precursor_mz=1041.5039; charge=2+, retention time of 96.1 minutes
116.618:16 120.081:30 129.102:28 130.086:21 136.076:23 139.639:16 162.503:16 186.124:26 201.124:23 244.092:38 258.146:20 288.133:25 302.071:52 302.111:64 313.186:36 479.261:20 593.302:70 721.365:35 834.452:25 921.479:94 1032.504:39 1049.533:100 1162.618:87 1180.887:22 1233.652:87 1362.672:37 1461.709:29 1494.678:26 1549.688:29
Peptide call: FTNEDLEALQSLQNGFQK
Confidence in the match: fairly confident
Lower-ranked matches: none in contention
Molecular formula: C91H140N24O32; Intensity explained: 66%; Order taken from the database: F1-E7, G15-K18
Fragment matches: y9 1049.533, y8 921.479, y10 1162.618, y11 1233.652, y5 593.302, precursor-H2O^2 1032.504, internal-NE 244.092, internal-ALQ 313.186, y6 721.365, imm F 120.081, y1-H2O 129.102, y7 834.452, internal-SL 201.124, y1-NH3 130.086, y4 479.261, y2-NH3 258.146

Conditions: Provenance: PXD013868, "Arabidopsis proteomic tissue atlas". Taxon: Arabidopsis thaliana. The sample: strain: Columbia-0; genotype: wild type. Proteins were cut into peptides with trypsin. Recorded with HCD fragmentation (instrument: Q Exactive HF).